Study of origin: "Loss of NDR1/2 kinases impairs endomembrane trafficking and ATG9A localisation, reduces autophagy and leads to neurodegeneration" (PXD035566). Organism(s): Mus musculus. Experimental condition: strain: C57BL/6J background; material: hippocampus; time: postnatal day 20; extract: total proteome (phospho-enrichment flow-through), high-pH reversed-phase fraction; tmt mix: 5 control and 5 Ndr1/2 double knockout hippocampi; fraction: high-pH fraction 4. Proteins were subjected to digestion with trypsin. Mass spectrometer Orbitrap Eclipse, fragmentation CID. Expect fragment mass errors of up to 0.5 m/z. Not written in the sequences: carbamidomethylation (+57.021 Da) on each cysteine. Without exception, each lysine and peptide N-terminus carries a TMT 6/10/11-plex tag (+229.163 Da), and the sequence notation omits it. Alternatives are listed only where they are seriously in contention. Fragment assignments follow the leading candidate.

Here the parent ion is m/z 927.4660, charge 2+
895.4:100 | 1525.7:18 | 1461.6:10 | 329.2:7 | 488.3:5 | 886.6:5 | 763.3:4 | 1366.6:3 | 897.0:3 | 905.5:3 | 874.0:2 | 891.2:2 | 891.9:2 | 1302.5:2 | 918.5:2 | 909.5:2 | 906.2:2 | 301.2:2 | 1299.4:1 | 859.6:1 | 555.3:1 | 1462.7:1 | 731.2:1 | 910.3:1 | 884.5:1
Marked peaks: no assignments
Assignment: no confident match
Neutral mass: 1852.917 Da